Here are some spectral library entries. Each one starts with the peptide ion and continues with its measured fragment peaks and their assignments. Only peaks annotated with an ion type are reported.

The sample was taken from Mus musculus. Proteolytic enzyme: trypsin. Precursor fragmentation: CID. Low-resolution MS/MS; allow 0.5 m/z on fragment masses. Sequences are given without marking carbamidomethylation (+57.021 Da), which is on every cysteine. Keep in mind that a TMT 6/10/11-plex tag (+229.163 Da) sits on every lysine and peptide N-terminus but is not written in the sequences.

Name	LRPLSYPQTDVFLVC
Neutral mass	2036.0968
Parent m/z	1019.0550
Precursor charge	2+
MZ,RA,ion
700.73,29.6,b10++
750.32,15.7,b11++
823.85,50.9,b12++
880.35,99.8,b13++
929.92,100.0,b14++
959.42,13.4,b6
1010.01,6.2,prec-H2O++
1078.27,4.4,y9
1184.71,2.4,b8
1400.56,5.8,b10
1401.68,1.2,b10 13C
1499.54,7.5,b11
1500.52,1.7,b11 13C
1646.66,7.0,b12
1647.55,1.1,b12 13C
1759.65,6.2,b13
1760.57,1.8,b13 13C
1858.71,2.4,b14
Estimated confidence: 99%

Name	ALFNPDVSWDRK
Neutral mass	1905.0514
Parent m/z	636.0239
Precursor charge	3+
MZ,RA,ion
266.67,12.1,y2++
301.22,2.9,b1
376.19,3.9,y1
414.15,2.8,b2
501.46,2.9,y6-H2O++
510.26,100.0,y6++
561.27,2.7,b3
616.10,2.4,y8++
675.17,8.6,b4
676.11,1.5,b4 13C
746.76,5.6,y10++
765.74,4.1,b11++
803.43,8.0,y11++
887.49,44.3,b6
903.30,2.3,y5-NH3
1374.57,4.7,b10
1375.40,1.1,b10 13C
Estimated confidence: 99%

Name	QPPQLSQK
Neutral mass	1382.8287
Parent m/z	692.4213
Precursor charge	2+
MZ,RA,ion
330.30,12.0,a1
358.31,42.9,b1
376.27,4.3,y1
455.32,2.1,b2
504.29,2.0,y2
514.22,100.0,y7++
591.32,5.1,y3
680.50,2.3,b4
684.22,22.3,prec-NH3++
704.36,2.1,y4
1009.50,4.8,y7-NH3
1026.48,26.0,y7
Estimated confidence: 98%

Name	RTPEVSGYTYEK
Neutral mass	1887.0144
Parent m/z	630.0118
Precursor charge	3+
MZ,RA,ion
334.47,6.5,y3++
357.12,21.2,b4++
376.19,49.5,y1
406.59,7.1,b5++
450.25,10.2,b6++
478.67,19.9,b7++
487.08,10.4,b2
505.15,68.9,y2
506.14,6.5,y2 13C
529.64,6.6,y7-H2O++
560.28,62.6,b8++
588.67,35.8,y8++
602.14,11.3,b9-NH3++ or b9-H2O++
610.81,74.5,b9++
623.96,100.0,prec-H2O+++
668.11,64.0,y3
669.22,11.1,y3 13C
683.26,14.6,b10-H2O++
692.30,38.5,b10++
751.42,8.6,y4-H2O or y11++
756.78,63.5,b11++
769.23,42.6,y4
770.22,9.9,y4 13C
812.16,8.2,b5
932.26,6.3,y5
956.25,6.3,b7
989.19,5.5,y6
1119.46,11.4,b8
1220.53,6.9,b9
Estimated confidence: 99%